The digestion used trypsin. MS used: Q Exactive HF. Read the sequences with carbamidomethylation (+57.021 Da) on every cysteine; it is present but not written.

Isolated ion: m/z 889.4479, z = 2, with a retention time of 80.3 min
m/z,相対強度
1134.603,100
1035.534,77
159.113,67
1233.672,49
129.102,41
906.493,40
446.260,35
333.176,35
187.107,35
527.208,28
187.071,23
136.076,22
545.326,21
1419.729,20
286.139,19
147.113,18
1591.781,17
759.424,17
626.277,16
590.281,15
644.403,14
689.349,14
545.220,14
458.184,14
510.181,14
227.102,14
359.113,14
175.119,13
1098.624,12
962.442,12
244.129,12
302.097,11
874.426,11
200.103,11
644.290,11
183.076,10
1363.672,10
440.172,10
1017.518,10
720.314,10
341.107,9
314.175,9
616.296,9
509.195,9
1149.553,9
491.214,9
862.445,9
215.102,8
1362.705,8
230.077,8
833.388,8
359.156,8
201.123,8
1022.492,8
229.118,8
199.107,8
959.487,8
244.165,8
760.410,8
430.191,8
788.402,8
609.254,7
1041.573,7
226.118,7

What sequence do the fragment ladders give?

At charge 2+, a precursor m/z of 889.4479 gives a neutral mass of 1776.881 Da.

Reading the y ions from the C-terminus, with water plus a proton (19.018) as the start:
y1 147.113: +128.095 = K
y 333.176: +186.063 = possibly W, or A + D, or E + G (order not shown)
y 446.260: +113.084 = L/I
y 545.326: +99.066 = V
y 644.403: +99.077 = V
y 759.424: +115.021 = D
y 906.493: +147.069 = F
y 1035.534: +129.041 = E
y 1134.603: +99.069 = V
y 1233.672: +99.069 = V
y 1362.705: +129.033 = E
y 1419.729: +57.024 = G
y 1591.781: +172.052 = possibly D + G (order not shown)
Beyond the last y ion, up to the whole peptide (MH+): 186.11 = possibly S + V (order not shown)

Beginning at a proton (1.007), read the b ions from the N-terminus:
b2 187.107: +186.100 = possibly S + V (order not shown)
b3 244.129: +57.022 = G
b4 359.156: +115.027 = D
b 545.220: +186.064 = possibly W, or A + D, or E + G (order not shown)
b 644.290: +99.070 = V

Putting the steps together: <186.100>GDGEVVEFDVVL<186.063>K. This is not a full sequence. Read L as L or I.

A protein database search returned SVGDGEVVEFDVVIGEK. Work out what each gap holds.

The gap of 186.100 is SV, calculated 186.100.
The gap of 186.063 is GE, calculated 186.064.
Whole peptide: calculated 1776.878 Da, measured 1776.881.

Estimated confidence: 0.99
Annotation: 129.10 y1-H2O, 147.11 y1, 159.11 a2, 187.07 internal GE, 187.11 b2, 201.12 internal EV-CO, 215.10 internal DV, 226.12 b3-H2O, 229.12 internal EV, 230.08 internal GDG, 244.13 b3, 286.14 internal GEV, 302.10 internal DGE, 333.18 y3, 359.16 b4, 446.26 y4, 491.21 internal VEFD, 527.21 b6-H2O, 545.22 b6, 545.33 y5, 616.30 a7, 626.28 b7-H2O, 644.29 b7, 644.40 y6, 759.42 y7, 906.49 y8, 1017.52 y9-H2O, 1035.53 y9, 1134.60 y10, 1233.67 y11, 1362.71 y12, 1419.73 y13, 1591.78 y15